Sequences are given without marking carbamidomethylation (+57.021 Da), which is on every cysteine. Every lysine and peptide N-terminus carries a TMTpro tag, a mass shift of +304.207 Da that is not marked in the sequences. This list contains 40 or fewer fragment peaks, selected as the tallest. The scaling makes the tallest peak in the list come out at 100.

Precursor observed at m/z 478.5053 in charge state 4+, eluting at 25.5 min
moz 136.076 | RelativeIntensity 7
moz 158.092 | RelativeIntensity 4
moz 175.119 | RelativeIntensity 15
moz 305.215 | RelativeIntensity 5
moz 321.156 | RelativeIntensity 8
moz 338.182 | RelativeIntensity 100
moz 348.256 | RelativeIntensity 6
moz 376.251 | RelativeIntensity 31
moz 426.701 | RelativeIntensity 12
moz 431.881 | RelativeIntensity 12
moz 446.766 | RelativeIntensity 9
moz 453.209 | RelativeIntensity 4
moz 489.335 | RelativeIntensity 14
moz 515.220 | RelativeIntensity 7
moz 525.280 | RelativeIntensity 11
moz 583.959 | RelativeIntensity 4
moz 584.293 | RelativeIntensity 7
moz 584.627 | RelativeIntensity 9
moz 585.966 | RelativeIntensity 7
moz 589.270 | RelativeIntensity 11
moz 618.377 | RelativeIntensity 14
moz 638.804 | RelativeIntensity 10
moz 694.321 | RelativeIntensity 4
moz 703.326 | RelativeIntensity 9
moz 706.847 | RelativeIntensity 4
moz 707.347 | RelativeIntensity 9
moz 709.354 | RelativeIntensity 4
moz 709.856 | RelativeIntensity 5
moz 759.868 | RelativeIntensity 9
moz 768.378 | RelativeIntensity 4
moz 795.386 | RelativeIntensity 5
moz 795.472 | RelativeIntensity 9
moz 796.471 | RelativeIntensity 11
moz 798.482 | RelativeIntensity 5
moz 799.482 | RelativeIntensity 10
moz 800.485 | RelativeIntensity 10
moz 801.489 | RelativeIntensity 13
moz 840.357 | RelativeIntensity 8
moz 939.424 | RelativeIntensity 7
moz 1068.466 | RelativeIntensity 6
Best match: AIEVGRENREDYR - 0.99
Error: -0.5 ppm
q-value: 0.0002
Protein match: Stress-induced-phosphoprotein 1 (Stip1, Q60864)
Protein's organism: Mus musculus
Matched peaks: immonium Y (136.076), y1-17 (158.092), y1 (175.119), tag ion (305.215), y2-17 (321.156), y2 (338.182), a1 (348.256), b1 (376.251), y6(2+) (426.701), y10(3+) (431.881), y3 (453.209), b2 (489.335), internal-NRED (515.220), b11(3+) (525.280), y9-17(2+) (589.270), b3 (618.377), y10-17(2+) (638.804), y11-17(2+) (703.326), y12-17(2+) (759.868), y12(2+) (768.378)

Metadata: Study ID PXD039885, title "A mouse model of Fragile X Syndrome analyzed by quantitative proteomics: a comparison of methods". The analysed material came from Mus musculus. The sample: material: cerebellum; tmt mix: wild type and Fmr1 knockout. Peptides were produced with trypsin as the protease. The spectra come from Orbitrap Eclipse, and fragmentation was by HCD.